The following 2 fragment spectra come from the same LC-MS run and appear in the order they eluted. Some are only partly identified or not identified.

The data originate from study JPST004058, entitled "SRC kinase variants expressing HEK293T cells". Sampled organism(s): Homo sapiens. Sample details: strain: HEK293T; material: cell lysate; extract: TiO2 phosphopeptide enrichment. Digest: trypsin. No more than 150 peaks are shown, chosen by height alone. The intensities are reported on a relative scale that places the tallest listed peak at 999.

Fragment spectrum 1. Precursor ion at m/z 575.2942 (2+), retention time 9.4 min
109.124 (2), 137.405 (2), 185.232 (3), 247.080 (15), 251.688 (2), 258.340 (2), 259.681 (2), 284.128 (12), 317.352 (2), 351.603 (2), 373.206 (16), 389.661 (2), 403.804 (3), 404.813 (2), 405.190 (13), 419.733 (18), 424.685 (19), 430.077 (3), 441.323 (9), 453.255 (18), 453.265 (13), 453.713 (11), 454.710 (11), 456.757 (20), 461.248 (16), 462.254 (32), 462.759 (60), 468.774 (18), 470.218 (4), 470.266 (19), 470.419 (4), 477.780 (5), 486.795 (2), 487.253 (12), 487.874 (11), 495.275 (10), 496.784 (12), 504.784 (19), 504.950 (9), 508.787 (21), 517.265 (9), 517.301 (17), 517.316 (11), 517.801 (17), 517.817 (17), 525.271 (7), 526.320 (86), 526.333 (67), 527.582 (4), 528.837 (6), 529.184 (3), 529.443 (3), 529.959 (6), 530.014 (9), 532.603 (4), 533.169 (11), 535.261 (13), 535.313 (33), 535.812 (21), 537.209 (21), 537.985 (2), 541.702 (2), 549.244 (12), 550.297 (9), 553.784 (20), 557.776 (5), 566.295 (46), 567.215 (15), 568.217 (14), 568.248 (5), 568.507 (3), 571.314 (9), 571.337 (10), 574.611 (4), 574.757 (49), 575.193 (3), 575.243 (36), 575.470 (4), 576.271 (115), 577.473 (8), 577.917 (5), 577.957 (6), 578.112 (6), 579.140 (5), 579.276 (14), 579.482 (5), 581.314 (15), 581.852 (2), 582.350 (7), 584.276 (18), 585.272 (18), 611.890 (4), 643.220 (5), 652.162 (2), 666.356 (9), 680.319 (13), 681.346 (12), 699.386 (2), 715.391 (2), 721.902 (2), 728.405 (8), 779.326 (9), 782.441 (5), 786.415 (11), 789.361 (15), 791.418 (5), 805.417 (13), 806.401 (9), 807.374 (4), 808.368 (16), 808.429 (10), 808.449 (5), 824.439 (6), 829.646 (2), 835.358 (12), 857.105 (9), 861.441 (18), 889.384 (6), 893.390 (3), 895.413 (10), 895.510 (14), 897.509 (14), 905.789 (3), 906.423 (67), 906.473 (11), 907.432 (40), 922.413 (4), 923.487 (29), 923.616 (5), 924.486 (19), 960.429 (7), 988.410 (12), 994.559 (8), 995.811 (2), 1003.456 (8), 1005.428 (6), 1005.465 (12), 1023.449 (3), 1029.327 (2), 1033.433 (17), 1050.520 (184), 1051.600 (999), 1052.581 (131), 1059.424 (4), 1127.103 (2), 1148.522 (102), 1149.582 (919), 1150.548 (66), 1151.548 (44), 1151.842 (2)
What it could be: not identified
Precursor neutral mass: 1148.574 Da

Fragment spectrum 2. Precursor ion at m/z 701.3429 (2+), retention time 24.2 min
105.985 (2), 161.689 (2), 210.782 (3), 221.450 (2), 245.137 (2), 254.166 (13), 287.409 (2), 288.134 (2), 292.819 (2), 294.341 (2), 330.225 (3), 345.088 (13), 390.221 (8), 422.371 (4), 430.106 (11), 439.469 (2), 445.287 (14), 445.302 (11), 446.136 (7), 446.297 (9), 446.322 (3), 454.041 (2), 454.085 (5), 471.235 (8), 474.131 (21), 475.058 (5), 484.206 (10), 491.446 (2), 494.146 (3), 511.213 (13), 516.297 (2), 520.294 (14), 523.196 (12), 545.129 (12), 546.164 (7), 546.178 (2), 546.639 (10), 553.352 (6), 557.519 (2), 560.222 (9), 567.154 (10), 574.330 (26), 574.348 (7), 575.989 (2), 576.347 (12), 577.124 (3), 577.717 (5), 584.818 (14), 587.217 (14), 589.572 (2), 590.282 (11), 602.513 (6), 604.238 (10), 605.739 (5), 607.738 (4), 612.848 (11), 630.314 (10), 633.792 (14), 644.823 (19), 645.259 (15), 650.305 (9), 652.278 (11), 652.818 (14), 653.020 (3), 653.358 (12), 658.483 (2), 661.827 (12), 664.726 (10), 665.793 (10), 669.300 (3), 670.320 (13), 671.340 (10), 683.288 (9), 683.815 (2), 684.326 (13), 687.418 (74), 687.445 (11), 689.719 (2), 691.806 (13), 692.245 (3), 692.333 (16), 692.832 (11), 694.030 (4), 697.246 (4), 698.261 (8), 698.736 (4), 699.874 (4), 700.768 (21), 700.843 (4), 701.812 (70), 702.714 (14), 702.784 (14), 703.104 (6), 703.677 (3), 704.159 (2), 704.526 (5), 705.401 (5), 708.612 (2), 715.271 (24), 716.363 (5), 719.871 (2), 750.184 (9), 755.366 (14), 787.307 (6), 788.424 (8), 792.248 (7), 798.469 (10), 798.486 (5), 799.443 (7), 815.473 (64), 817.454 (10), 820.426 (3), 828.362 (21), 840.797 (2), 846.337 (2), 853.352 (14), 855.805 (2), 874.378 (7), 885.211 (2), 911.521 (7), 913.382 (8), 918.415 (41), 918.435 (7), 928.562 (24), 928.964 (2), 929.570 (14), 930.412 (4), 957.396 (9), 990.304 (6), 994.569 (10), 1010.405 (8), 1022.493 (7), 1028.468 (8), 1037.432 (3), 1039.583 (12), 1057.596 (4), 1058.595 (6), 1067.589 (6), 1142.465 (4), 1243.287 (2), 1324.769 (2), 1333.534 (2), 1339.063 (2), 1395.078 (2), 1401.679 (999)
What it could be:
#1 Y(+79.97)TELQLEAAKR - highly likely, 95%
Error: +0.8 ppm
Backbone bonds with an ion: 6 of 10
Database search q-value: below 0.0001
Precursor neutral mass: 1400.671 Da
Annotated peaks: 345.088 [b2], 445.287 [y4], 446.136 [a3], 474.131 [b3], 520.294 [y9-H2O++], 574.330 [y5], 587.217 [b4], 687.418 [y6], 692.333 [precursor-H2O++], 692.832 [precursor-H2O++ M+1], 715.271 [b5], 815.473 [y7], 828.362 [b6], 911.521 [y8-NH3], 928.562 [y8], 929.570 [y8 M+1], 957.396 [b7], 1039.583 [y9-H2O], 1057.596 [y9], 1401.679 [precursor]